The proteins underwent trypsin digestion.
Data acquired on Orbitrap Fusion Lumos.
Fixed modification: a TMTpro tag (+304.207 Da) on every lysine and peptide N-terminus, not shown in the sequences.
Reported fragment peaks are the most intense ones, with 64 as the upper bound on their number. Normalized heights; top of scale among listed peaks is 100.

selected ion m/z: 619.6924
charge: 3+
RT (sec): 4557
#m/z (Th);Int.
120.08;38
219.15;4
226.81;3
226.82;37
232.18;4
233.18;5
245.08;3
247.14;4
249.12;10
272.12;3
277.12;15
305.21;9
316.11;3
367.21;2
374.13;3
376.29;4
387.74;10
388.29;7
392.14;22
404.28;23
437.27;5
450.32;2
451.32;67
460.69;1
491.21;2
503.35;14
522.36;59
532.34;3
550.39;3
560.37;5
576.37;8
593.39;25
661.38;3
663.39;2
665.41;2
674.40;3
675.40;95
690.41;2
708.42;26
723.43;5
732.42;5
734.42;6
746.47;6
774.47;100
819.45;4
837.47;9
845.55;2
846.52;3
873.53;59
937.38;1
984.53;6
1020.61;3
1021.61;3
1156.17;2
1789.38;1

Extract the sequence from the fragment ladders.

Converting the precursor at m/z 619.6924 (3+) to neutral mass gives 1856.055 Da.

y series (read from the C-terminus; start 19.018, water plus a proton):
y1 451.32: +432.30 = K(+304.21)
y2 522.36: +71.04 = A
y3 593.39: +71.03 = A
y4 708.42: +115.03 = D
y5 837.47: +129.05 = E
y6 984.53: +147.06 = F
How far from the last y ion to MH+? 872.53 = an unresolved gap

b-ion series, N-terminus onward, starting at 1.007 (a proton):
b1 404.28: +403.27 = V with the terminal +304.21
b2 503.35: +99.07 = V
b3 560.37: +57.02 = G
b4 675.40: +115.03 = D
b5 774.47: +99.07 = V
b6 873.53: +99.06 = V
b7 1020.61: +147.08 = F

So the match is VVGDVVFEDAAK, and its mass works out to 1856.054 Da.

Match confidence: very high, 99%
Labelled peaks: Imm-F = 120.08, int VF-CO = 219.15, int ED = 245.08, int VF = 247.14, int FE-CO = 249.12, int VGD = 272.12, int FE = 277.12, tag ion = 305.21, int EDA = 316.11, int FED-H2O = 374.13, a1 = 376.29, int FED = 392.14, b1 = 404.28, y1 = 451.32, int VFED = 491.21, b2 = 503.35, y2 = 522.36, b3 = 560.37, y3-NH3 = 576.37, y3 = 593.39, b4 = 675.40, y4-H2O = 690.41, y4 = 708.42, a5 = 746.47, b5 = 774.47, y5-H2O = 819.45, y5 = 837.47, b6 = 873.53, y6 = 984.53, b7 = 1020.61, b7 isotope = 1021.61